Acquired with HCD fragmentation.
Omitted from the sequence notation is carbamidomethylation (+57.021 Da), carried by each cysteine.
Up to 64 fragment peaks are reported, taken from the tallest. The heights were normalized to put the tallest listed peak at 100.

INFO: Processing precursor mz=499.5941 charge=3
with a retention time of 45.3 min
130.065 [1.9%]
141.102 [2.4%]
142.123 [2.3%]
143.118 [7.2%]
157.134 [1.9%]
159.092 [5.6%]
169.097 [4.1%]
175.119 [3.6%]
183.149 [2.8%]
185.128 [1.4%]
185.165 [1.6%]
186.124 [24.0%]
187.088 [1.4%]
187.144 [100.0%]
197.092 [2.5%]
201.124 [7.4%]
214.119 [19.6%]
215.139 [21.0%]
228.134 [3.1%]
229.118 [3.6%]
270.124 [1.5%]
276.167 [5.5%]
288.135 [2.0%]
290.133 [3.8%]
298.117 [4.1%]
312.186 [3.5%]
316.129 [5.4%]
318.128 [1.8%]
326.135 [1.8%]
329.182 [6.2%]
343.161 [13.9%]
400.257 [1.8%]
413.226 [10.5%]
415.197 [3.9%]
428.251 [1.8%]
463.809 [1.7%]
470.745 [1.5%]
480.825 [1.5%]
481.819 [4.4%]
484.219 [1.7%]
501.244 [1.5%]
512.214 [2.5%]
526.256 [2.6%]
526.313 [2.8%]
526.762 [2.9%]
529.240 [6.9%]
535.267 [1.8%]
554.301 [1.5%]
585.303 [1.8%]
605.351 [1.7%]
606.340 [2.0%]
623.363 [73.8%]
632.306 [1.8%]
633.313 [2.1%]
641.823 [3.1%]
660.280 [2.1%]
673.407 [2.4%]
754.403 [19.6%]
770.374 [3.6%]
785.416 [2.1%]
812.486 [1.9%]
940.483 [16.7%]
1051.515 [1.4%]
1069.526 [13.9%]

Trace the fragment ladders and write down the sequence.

Precursor neutral mass is 1495.760 Da (m/z 499.5941, charge state 3+).

The y ladder begins at 19.018 (water plus a proton) and is read from the C-terminus:
y1 175.119: +156.101 = R
y2 276.167: +101.048 = T
y3 413.226: +137.059 = H
y4 526.313: +113.087 = L/I
y5 623.363: +97.050 = P
y6 754.403: +131.040 = M
y7 940.483: +186.080 = W
y8 1069.526: +129.043 = E
From the final y ion to the whole peptide (MH+): 427.24 = a stretch that the mass alone does not identify

b ladder, starting at 1.007 for a proton, read from the N-terminus:
b2 215.139: +214.132 = perhaps L/I + T (order unknown)
b3 329.182: +114.043 = N
b4 428.251: +99.069 = V

These steps get as far as [gap 214.132]NVEWMPLHTR, leaving the gaps open. L is written for L/I.

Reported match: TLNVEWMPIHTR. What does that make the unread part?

214.132 = TL (calculated 214.132)
Its calculated mass is 1495.761 Da, and the precursor gives 1495.760.

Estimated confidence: 0.99
Annotated peaks:
mz,ion
159.092,imm. W
175.119,y1
186.124,int NV-CO
187.144,a2
201.124,int VE-CO
214.119,int NV
215.139,b2
228.134,int LN
229.118,int VE
276.167,y2
288.135,int EW-CO
290.133,int WM-CO
298.117,int EW-H2O
312.186,y5^2
316.129,int EW
318.128,int WM
329.182,b3
343.161,int NVE
400.257,a4
413.226,y3
415.197,int VEW
428.251,b4
470.745,y7^2
526.256,y8-H2O^2
526.313,y4
526.762,y8-H2O^2 iso1
529.240,int NVEW
535.267,y8^2
605.351,y5-H2O
606.340,y5-NH3
623.363,y5
633.313,y10-NH3^2
641.823,y10^2
754.403,y6
940.483,y7
1051.515,y8-H2O
1069.526,y8